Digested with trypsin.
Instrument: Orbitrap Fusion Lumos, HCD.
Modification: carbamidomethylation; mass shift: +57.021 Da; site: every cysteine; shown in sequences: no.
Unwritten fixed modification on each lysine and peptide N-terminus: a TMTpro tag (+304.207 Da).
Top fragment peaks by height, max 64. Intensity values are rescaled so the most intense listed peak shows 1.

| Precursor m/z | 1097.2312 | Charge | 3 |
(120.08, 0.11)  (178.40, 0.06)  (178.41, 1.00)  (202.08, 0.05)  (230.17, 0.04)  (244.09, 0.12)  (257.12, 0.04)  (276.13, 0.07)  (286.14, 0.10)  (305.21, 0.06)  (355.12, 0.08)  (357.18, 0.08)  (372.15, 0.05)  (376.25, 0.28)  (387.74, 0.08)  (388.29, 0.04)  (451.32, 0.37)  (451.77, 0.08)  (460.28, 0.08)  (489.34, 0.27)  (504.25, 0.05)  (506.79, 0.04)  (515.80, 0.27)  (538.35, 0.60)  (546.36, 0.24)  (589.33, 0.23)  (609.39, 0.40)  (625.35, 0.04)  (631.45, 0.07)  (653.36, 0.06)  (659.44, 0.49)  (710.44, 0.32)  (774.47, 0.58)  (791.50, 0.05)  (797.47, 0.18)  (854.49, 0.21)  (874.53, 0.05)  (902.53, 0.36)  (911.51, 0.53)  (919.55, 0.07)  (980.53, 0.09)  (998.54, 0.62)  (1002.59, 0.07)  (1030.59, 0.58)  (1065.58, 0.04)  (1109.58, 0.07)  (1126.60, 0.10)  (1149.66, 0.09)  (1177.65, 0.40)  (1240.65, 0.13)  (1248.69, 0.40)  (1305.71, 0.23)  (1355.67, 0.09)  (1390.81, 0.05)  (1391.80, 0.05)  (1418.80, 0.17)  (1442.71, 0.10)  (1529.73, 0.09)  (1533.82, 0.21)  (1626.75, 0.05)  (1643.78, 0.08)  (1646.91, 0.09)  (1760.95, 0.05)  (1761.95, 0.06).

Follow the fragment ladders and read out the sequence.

The precursor ion (m/z 1097.2312, charge 3+) has a neutral mass of 3288.672 Da.

y series, C-terminal residue first, counted from water plus a proton (19.018):
y1 451.32: +432.30 = K(+304.21)
y2 538.35: +87.03 = S
y3 609.39: +71.04 = A
y4 710.44: +101.05 = T
y5 797.47: +87.03 = S
y6 854.49: +57.02 = G
y7 911.51: +57.02 = G
y8 998.54: +87.03 = S
y9 1126.60: +128.06 = Q
y10 1240.65: +114.05 = N
y11 1355.67: +115.02 = D
y12 1442.71: +87.04 = S
y13 1529.73: +87.02 = S
y14 1643.78: +114.05 = N
Going from the last y ion to the whole peptide (MH+): 1645.90 = an open gap

Reading from the N-terminal end, the b series starts at a proton (1.007):
b1 376.25: +375.24 = A with the terminal +304.21
b2 489.34: +113.09 = L/I
b3 546.36: +57.02 = G
b4 659.44: +113.08 = L/I
b5 774.47: +115.03 = D
b6 902.53: +128.06 = Q
b7 1030.59: +128.06 = Q
b8 1177.65: +147.06 = F
b9 1248.69: +71.04 = A
b10 1305.71: +57.02 = G
b11 1418.80: +113.09 = L/I
b12 1533.82: +115.02 = D
b13 1646.91: +113.09 = L/I
b14 1760.95: +114.04 = N

This spectrum was matched to ALGLDQQFAGLDLNSSDNQSGGSTASK, which has a computed mass of 3288.672 Da. The mass differences alone cannot distinguish L from I.

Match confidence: high
Marked peaks:
- Imm-F, 120.08
- internal NS, 202.08
- internal DQ, 244.09
- internal QQ, 257.12
- internal QF, 276.13
- internal GLD, 286.14
- tag ion, 305.21
- internal LDQ, 357.18
- internal DQQ, 372.15
- b1+, 376.25
- y1+, 451.32
- b2+, 489.34
- y2+, 538.35
- b3+, 546.36
- y3+, 609.39
- a4+, 631.45
- b4+, 659.44
- y4+, 710.44
- b5+, 774.47
- y5+, 797.47
- y6+, 854.49
- a6+, 874.53
- b6+, 902.53
- y7+, 911.51
- y8-H2O+, 980.53
- y8+, 998.54
- a7+, 1002.59
- b7+, 1030.59
- y9-NH3+, 1109.58
- y9+, 1126.60
- a8+, 1149.66
- b8+, 1177.65
- y10+, 1240.65
- b9+, 1248.69
- b10+, 1305.71
- y11+, 1355.67
- a11+, 1390.81
- a11+ iso1, 1391.80
- b11+, 1418.80
- y12+, 1442.71
- y13+, 1529.73
- b12+, 1533.82
- y14-NH3+, 1626.75
- y14+, 1643.78
- b13+, 1646.91
- b14+, 1760.95
- b14+ iso1, 1761.95